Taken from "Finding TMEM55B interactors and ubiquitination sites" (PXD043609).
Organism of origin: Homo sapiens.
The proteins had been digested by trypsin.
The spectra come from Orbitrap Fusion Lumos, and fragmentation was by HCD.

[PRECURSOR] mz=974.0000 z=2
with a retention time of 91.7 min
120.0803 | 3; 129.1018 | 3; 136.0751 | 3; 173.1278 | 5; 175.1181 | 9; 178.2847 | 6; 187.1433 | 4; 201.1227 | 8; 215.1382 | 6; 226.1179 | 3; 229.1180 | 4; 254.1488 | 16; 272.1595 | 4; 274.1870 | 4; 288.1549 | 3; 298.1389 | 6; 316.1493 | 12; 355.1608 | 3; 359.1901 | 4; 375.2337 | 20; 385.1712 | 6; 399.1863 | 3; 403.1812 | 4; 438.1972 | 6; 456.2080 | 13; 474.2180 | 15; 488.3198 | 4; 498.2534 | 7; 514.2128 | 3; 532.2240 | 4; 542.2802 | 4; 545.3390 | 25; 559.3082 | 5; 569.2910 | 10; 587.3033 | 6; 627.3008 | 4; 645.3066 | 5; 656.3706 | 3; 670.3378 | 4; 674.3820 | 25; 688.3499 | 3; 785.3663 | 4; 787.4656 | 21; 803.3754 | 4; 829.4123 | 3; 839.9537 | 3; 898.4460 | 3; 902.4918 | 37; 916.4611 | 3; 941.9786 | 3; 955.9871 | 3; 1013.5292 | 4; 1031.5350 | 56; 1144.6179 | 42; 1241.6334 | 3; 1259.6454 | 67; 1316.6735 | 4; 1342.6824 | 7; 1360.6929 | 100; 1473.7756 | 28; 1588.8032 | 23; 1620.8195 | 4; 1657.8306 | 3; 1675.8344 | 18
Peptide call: ASLSDLTDLEDIEGLTVR
Confidence: 0.99
Not ruled out: none in contention
Chemical formula: C82H139N21O33
Monoisotopic mass: 1945.9844 Da
Intensity explained: 89%
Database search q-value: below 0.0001
Protein match: E3 ubiquitin-protein ligase rififylin (RFFL, Q8WZ73)
Measured neutral mass: 1945.985 Da
Residues the ladder does not order: A1-L3
Annotation:
ion	m/z
y1 +R	175.12
y2 +V	274.19
y3 +T	375.23
y4 +L	488.32
y5 +G	545.34
y6 +E	674.38
y7 +I	787.47
y8 +D	902.49
y9 +E	1031.54
y10 +L	1144.62
y11 +D	1259.65
y12 +T	1360.69
y13 +L	1473.78
y14 +D	1588.80
y15 +S	1675.83
b3 +ASL	272.16
b4 +S	359.19
b5 +D	474.22
b6 +L	587.30
b7 +T	688.35
b8 +D	803.38
b9 +L	916.46
y6-H2O	656.37
y9-H2O	1013.53
y11-H2O	1241.63
y12-H2O	1342.68
y15-H2O	1657.83
y15-H2O 2+	829.41
b3-H2O	254.15
b5-H2O	456.21
b6-H2O	569.29
b7-H2O	670.34
b8-H2O	785.37
b9-H2O	898.45
a6	559.31
int SL-CO	173.13
int LT-CO	187.14
int SL	201.12
int LT	215.14
int DL	229.12
int SLS	288.15
int LSD-H2O	298.14
int LSD	316.15
int SLSD	403.18